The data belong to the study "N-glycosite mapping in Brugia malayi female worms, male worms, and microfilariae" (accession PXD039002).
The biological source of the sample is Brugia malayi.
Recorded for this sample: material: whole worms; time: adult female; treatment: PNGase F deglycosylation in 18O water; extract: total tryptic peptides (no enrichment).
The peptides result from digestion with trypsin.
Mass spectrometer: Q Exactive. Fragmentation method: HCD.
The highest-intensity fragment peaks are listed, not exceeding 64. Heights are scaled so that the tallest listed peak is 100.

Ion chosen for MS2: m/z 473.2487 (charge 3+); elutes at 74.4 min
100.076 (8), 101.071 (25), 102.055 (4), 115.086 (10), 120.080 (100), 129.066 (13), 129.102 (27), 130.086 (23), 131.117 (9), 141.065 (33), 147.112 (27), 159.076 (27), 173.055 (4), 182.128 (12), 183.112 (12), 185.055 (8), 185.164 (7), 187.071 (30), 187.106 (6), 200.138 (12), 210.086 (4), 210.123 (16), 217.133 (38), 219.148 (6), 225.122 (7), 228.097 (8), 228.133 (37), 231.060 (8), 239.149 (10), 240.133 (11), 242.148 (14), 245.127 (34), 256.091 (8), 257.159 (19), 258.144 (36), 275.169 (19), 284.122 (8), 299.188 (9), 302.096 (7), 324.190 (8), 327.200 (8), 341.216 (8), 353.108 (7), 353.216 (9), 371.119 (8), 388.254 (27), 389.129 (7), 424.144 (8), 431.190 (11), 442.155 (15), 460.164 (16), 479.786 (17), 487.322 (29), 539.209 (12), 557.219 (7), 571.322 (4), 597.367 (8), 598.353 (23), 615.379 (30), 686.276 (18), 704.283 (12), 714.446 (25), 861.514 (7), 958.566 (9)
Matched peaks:
147.112: y1 +K
275.169: y2 +Q
388.254: y3 +L
487.322: y4 +V
615.379: y5 +Q
714.446: y6 +V
861.514: y7 +F
958.566: y8 +P
479.786: y8++
187.071: b2 +AD
302.096: b3 +D
460.164: b5 +GT
557.219: b6 +P
704.283: b7 +F
129.102: y1-H2O
130.086: y1-NH3
257.159: y2-H2O
258.144: y2-NH3
598.353: y5-NH3
442.155: b5-H2O
539.209: b6-H2O
686.276: b7-H2O
159.076: a2
173.055: int(DG)
200.138: int(VQ-CO)
217.133: int(PF-CO)
228.133: int(VQ)
231.060: int(DD)
242.148: int(LQ)
245.127: int(PF)
327.200: int(VQV)
341.216: int(QVL)
389.129: int(DDGT)
571.322: int(PFVQV)
101.071: imm Q
120.080: imm F
Hits:
1) ADDGTPFVQVLQK	near certain, 99%
Mods: none | Chemical formula: C63H100N16O21 | Calculated monoisotopic mass: 1416.7249 Da | Matched intensity: 74% | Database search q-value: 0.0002 | Source protein: Fructose-bisphosphate aldolase (bma-aldo-1, A0A0H5S7G0) | Residues: 88-100